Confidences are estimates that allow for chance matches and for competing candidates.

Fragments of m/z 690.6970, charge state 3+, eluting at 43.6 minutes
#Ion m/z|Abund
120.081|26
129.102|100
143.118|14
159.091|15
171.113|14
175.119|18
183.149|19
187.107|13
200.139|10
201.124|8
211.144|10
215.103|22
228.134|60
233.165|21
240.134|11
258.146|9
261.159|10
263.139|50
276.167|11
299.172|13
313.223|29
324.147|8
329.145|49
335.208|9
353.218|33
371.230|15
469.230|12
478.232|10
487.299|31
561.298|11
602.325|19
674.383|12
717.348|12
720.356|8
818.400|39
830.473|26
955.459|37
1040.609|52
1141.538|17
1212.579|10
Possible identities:
1. (ac)-SKLFIGGLAWHTDDQALR, almost certain
Modifications: acetylation on the N-terminus | Mass error: -0.1 ppm | Share of listed intensity explained: 44% | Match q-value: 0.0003
Explained peaks: [(120.081, "imm. F"), (159.091, "imm. W"), (175.119, "y1"), (228.134, "internal-IGG"), (240.134, "b2-H2O"), (258.146, "b2"), (299.172, "internal-GGLA"), (353.218, "b3-H2O"), (371.230, "b3"), (469.230, "y8-H2O²⁺"), (478.232, "y8²⁺"), (487.299, "y4"), (602.325, "y5"), (717.348, "y6"), (720.356, "y13²⁺"), (818.400, "y7"), (955.459, "y8"), (1141.538, "y9"), (1212.579, "y10")]

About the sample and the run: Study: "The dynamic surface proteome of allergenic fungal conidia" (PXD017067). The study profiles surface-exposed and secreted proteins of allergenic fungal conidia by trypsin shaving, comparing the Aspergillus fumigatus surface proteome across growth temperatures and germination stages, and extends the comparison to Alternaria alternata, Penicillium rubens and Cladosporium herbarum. Sample details: organism: Alternaria alternata; material: resting conidia. The enzyme used for digestion was trypsin. Instrument = Q Exactive.